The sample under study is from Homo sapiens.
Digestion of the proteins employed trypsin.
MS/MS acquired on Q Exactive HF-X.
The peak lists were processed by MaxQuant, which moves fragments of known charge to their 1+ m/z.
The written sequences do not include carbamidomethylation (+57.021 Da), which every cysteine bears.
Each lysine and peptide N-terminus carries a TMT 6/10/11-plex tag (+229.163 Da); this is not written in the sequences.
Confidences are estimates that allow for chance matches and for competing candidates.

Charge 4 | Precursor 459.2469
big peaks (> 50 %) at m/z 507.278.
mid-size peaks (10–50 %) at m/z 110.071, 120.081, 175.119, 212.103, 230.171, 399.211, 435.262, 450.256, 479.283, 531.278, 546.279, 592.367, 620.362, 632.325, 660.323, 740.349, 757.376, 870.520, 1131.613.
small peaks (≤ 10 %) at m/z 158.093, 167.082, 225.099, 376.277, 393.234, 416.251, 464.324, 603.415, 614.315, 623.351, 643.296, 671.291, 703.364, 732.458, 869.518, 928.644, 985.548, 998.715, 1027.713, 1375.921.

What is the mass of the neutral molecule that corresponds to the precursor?
It is 1832.958 Da, since (m/z − 1.00728) × 4 gives that value.

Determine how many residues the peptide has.
11 residues long.

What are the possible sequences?
WDTAFDHEKAR
Est. probability: 0.99

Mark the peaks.
175.119,y1
603.415,y3
732.458,y4
869.518,y5
435.262,y5++
1131.613,y7
416.251,b1
531.278,b2
632.325,b3
703.364,b4
158.093,y1-NH3
614.315,b3-H2O
110.071,immonium H
120.081,immonium F
230.171,tag ion

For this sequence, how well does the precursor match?
m/z (calc) = 459.2467; error = +0.5 ppm.

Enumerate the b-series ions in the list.
b1, b2, b3 and b4.